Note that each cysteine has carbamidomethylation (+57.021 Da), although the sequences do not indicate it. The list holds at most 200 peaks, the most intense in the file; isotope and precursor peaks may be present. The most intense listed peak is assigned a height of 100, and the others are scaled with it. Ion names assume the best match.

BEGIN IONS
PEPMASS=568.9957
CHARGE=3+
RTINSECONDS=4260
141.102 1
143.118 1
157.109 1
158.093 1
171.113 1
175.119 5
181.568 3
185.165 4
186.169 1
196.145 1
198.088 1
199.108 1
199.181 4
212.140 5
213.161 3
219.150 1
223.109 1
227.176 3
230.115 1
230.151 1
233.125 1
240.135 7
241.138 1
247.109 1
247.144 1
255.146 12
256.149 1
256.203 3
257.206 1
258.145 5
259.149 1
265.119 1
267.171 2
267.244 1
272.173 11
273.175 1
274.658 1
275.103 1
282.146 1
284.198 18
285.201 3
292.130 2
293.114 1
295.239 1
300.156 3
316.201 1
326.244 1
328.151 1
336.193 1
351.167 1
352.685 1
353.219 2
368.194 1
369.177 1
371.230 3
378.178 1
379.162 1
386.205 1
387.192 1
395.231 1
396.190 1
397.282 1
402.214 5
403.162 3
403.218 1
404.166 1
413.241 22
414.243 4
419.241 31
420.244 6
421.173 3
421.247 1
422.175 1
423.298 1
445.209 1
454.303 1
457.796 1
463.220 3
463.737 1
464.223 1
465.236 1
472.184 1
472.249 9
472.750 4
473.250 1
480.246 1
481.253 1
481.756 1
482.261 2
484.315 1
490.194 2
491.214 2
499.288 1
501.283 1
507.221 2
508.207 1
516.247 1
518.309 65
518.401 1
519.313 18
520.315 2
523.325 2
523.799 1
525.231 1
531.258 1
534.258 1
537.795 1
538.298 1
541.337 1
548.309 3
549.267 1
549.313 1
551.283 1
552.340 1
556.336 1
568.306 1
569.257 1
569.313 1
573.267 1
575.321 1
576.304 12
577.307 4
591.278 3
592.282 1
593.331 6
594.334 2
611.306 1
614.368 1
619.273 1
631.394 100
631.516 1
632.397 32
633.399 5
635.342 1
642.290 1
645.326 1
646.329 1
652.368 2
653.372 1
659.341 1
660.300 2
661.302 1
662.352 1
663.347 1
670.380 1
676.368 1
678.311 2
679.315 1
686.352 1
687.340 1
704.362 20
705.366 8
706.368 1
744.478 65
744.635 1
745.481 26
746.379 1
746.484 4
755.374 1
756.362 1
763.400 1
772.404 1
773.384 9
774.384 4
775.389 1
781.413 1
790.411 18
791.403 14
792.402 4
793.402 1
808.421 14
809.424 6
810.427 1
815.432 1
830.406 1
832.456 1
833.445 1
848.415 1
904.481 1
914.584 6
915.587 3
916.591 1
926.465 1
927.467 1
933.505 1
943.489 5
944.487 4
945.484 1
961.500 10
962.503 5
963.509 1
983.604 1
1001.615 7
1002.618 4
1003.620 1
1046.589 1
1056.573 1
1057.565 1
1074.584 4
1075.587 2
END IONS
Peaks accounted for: 175.12 (y1) | 272.17 (y2) | 419.24 (y3) | 518.31 (y4) | 631.39 (y5) | 316.20 (y5²⁺) | 744.48 (y6) | 914.58 (y7) | 457.80 (y7²⁺) | 1001.62 (y8) | 284.20 (b2) | 413.24 (b3) | 576.30 (b4) | 704.36 (b5) | 352.69 (b5²⁺) | 961.50 (b7) | 481.25 (b7²⁺) | 1074.58 (b8) | 537.80 (b8²⁺) | 157.11 (y1-H2O) | 158.09 (y1-NH3) | 255.15 (y2-NH3) | 402.21 (y3-NH3) | 501.28 (y4-NH3) | 614.37 (y5-NH3) | 983.60 (y8-H2O) | 556.34 (y9-H2O²⁺) | 267.17 (b2-NH3) | 395.23 (b3-H2O) | 686.35 (b5-H2O) | 687.34 (b5-NH3) | 773.38 (b6-H2O) | 387.19 (b6-H2O²⁺) | 943.49 (b7-H2O) | 472.25 (b7-H2O²⁺) | 1056.57 (b8-H2O) | 1057.57 (b8-NH3) | 256.20 (a2) | 548.31 (a4) | 676.37 (a5) | 933.51 (a7) | 1046.59 (a8) | 185.17 (int IV-CO) | 199.18 (int II-CO) | 213.16 (int IV) | 219.15 (int VF-CO) | 227.18 (int II) | 230.15 (int SK(ac)-CO) | 240.14 (int SK(ac)-H2O) | 247.14 (int VF) | 258.15 (int SK(ac)) | 265.12 (int EY-CO) | 275.10 (int EY-H2O) | 282.15 (int K(ac)E-H2O) | 292.13 (int YQ) | 293.11 (int EY) | 300.16 (int K(ac)E) | 326.24 (int IIV) | 353.22 (int SK(ac)I-H2O) | 368.19 (int QSK(ac)-H2O) | 371.23 (int SK(ac)I) | 379.16 (int YQS) | 386.21 (int QSK(ac)) | 397.28 (int K(ac)II) | 403.16 (int EYQ-H2O) | 421.17 (int EYQ) | 445.21 (int K(ac)EY-H2O) | 463.22 (int K(ac)EY) | 484.32 (int SK(ac)II) | 499.29 (int QSK(ac)I) | 508.21 (int EYQS) | 549.27 (int YQSK(ac)) | 591.28 (int K(ac)EYQ) | 143.12 (immonium K(ac)) | 186.17 (int IV-CO+i) | 241.14 (int SK(ac)-H2O+i) | 256.15 (y2-NH3+i) | 257.21 (a2+i) | 259.15 (int SK(ac)+i) | 273.18 (y2+i) | 285.20 (b2+i) | 403.22 (y3-NH3+i) | 404.17 (int EYQ-H2O+i) | 414.24 (b3+i) | 420.24 (y3+i) | 421.25 (y3+2i) | 422.18 (int EYQ+i) | 464.22 (int K(ac)EY+i) | 472.75 (b7-H2O²⁺+i) | 473.25 (b7-H2O²⁺+2i) | 481.76 (b7²⁺+i) | 519.31 (y4+i) | 520.32 (y4+2i) | 538.30 (b8²⁺+i) | 549.31 (a4+i) | 577.31 (b4+i) | 592.28 (int K(ac)EYQ+i) | 632.40 (y5+i) | 633.40 (y5+2i) | 705.37 (b5+i) | 706.37 (b5+2i) | 745.48 (y6+i) | 746.48 (y6+2i) | 774.38 (b6-H2O+i) | 775.39 (b6-H2O+2i) | 915.59 (y7+i) | 916.59 (y7+2i) | 944.49 (b7-H2O+i) | 945.48 (b7-H2O+2i) | 962.50 (b7+i) | 963.51 (b7+2i) | 1002.62 (y8+i) | 1003.62 (y8+2i) | 1075.59 (b8+i)
Likeliest peptide: LK(ac)EYQSK(ac)IIVFPR
Confidence: likely
Alternative assignments: (ac)-LKEYQSK(ac)IIVFPR (long shot)
The site of the modification is ambiguous.
Neutral mass: 1703.965 Da

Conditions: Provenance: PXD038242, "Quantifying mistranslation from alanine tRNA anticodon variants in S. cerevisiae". The analysed material came from Saccharomyces cerevisiae. Experimental condition: material: cells; medium: medium lacking leucine and uracil. Enzymatic digestion was performed using trypsin. Spectra were recorded on Orbitrap Eclipse using HCD fragmentation.